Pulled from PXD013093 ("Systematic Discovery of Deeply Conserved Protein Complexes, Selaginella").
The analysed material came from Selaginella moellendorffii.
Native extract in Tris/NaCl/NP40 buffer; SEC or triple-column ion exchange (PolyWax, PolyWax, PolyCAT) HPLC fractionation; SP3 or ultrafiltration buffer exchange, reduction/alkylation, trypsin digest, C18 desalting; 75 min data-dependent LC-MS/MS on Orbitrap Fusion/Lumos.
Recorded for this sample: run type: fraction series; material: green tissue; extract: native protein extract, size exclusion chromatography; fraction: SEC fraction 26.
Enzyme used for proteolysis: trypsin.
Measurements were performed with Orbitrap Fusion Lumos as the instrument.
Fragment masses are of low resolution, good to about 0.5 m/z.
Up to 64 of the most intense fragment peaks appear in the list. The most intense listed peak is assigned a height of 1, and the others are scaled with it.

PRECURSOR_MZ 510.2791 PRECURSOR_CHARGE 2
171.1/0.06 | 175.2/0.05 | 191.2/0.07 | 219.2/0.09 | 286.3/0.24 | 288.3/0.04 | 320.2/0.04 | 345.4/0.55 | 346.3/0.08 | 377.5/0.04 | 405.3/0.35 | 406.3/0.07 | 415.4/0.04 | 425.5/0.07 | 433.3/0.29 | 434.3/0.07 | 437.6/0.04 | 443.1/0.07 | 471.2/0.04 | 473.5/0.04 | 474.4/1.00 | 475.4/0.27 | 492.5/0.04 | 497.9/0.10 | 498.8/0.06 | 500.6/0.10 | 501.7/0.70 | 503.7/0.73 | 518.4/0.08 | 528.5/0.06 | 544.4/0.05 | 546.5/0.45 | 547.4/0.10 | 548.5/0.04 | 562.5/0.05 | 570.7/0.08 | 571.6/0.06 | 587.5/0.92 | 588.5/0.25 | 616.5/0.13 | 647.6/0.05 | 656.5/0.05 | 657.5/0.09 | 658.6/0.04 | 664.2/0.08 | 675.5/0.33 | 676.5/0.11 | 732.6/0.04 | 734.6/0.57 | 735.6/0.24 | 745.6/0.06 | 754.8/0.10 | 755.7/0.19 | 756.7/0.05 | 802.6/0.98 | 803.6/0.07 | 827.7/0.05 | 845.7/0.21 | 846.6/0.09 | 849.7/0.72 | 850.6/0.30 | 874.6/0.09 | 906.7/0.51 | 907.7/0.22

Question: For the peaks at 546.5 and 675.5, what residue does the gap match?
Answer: The peaks are 129.0 apart, matching glutamate (E) with residue mass 129.0.

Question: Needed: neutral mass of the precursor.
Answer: (m/z − 1.00728) × 2 = 1018.544 Da.

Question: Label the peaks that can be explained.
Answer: y1 175.2, y2 288.3, y3 345.4, y4 474.4, y5 587.5, y6 734.6, y7 849.7, y7++ 425.5, y8 906.7, b3 286.3, b4 433.3, b5 546.5, b6 675.5, b7 732.6, b8 845.7, b4-H2O 415.4, b5-H2O 528.5, b6-H2O 657.5, b8-H2O 827.7, a5 518.4, prec-H2O++ 501.7, b4 13C 434.3, y4 13C 475.4, b5 13C 547.4, y5 13C 588.5, b6-H2O 13C 658.6, b6 13C 676.5, y6 13C 735.6, b8 13C 846.6, y7 13C 850.6, y8 13C 907.7

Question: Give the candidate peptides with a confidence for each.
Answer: LGDFLEGLR (99%)

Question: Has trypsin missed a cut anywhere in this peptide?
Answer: None present.

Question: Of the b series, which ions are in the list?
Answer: b3, b4, b5, b6, b7 and b8.

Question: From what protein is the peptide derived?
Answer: Uncharacterized protein (SELMODRAFT_94502, D8RI49), residues 172 to 180 (other genes whose proteins hold it: 1).